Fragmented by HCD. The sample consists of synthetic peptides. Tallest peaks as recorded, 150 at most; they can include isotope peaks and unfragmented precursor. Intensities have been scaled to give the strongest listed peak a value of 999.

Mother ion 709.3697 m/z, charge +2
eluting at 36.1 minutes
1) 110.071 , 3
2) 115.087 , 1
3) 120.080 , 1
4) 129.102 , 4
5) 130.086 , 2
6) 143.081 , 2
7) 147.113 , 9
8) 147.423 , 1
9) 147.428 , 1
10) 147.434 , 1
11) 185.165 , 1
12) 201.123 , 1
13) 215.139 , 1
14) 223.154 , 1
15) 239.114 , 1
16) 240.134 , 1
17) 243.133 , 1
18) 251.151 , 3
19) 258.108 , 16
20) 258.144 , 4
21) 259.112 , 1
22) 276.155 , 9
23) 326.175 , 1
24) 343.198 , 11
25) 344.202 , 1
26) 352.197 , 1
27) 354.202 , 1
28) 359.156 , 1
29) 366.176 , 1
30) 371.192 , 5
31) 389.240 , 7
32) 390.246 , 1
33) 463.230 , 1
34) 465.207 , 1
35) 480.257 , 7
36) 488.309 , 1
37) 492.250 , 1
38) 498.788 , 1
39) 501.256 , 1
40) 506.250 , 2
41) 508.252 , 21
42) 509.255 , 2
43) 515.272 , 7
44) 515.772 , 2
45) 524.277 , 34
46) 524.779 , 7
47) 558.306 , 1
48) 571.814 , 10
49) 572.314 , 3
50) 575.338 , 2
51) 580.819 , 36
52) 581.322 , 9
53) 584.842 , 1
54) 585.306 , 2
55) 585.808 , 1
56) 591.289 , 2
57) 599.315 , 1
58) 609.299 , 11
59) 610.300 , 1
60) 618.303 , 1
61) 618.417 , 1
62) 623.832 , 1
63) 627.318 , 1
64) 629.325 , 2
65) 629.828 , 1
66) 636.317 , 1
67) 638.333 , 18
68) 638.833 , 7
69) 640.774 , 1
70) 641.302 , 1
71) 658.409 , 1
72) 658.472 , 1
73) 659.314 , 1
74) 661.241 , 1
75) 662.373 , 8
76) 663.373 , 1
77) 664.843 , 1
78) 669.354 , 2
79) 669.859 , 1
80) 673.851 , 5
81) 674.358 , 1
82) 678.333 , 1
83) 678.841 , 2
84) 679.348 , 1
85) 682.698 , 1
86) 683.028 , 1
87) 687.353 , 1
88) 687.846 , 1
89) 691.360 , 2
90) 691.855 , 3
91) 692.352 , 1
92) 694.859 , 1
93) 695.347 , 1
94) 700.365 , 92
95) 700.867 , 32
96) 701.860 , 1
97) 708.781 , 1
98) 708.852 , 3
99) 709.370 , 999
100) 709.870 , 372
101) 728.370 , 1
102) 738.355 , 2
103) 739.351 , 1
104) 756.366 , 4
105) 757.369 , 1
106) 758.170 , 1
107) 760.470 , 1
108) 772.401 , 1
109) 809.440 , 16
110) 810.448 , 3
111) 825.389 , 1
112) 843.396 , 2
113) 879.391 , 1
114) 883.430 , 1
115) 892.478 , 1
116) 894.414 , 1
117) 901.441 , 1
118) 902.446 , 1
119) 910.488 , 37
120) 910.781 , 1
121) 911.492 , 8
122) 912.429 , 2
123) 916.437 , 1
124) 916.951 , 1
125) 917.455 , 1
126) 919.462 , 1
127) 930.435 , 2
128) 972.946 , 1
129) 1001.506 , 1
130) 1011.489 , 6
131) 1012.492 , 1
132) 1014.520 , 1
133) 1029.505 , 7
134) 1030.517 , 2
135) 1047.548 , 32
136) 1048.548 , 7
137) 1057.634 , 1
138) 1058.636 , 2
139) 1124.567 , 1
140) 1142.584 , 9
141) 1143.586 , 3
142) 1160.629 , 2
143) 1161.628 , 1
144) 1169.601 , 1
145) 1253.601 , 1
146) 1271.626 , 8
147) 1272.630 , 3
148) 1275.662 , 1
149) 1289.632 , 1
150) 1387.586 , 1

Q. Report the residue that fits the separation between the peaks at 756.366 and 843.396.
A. The gap amounts to 87.030; the matching residue is serine (S) at residue mass 87.032.

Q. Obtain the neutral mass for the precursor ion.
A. It comes to 1416.725 Da, via (m/z − 1.00728) × 2.

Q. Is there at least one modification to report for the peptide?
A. No reportable modification.

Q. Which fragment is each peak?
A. 147.113 y1, 276.155 y2, 389.240 y3, 488.309 y4, 575.338 y5, 662.373 y6, 809.440 y7, 910.488 y8, 1047.548 y9, 524.277 y9++, 1160.629 y10, 580.819 y10++, 1275.662 y11, 638.333 y11++, 673.851 y12++, 143.081 b2, 258.108 b3, 371.192 b4, 508.252 b5, 609.299 b6, 756.366 b7, 843.396 b8, 930.435 b9, 1029.505 b10, 1142.584 b11, 1271.626 b12, 636.317 b12++, 129.102 y1-H2O, 130.086 y1-NH3, 258.144 y2-H2O, 892.478 y8-H2O, 515.272 y9-H2O++, 571.814 y10-H2O++, 629.325 y11-H2O++, 664.843 y12-H2O++, 591.289 b6-H2O, 738.355 b7-H2O, 825.389 b8-H2O, 912.429 b9-H2O, 1011.489 b10-H2O, 506.250 b10-H2O++, 1124.567 b11-H2O, 115.087 a2, 343.198 a4, 480.257 a5, 728.370 a7, 1001.506 a10, 700.365 precursor-H2O++, 709.370 precursor++, 215.139 internal LE-CO, 223.154 internal IH-CO, 239.114 internal HT, 243.133 internal LE, 251.151 internal IH, 352.197 internal IHT, 366.176 internal DIH, 110.071 imm. H, 120.080 imm. F, 259.112 b3 isotope, 344.202 a4 isotope, 390.246 y3 isotope, 509.255 b5 isotope, 515.772 y9-H2O++ isotope, 524.779 y9++ isotope, 572.314 y10-H2O++ isotope, 581.322 y10++ isotope, 610.300 b6 isotope, 629.828 y11-H2O++ isotope, 638.833 y11++ isotope, 663.373 y6 isotope, 674.358 y12++ isotope, 700.867 precursor-H2O++ isotope, 709.870 precursor++ isotope, 757.369 b7 isotope, 810.448 y7 isotope, 911.492 y8 isotope, 1012.492 b10-H2O isotope, 1030.517 b10 isotope, 1048.548 y9 isotope, 1143.586 b11 isotope, 1161.628 y10 isotope, 1272.630 b12 isotope

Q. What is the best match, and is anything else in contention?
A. AADIHTFSSVLEK
Estimated probability: 99%

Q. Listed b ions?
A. b2, b3, b4, b5, b6, b7, b8, b9, b10, b11 and b12.

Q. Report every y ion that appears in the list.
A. y1, y2, y3, y4, y5, y6, y7, y8, y9, y10, y11 and y12.

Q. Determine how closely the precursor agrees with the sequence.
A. We calculate m/z 709.3697, so the error is 0.0 ppm.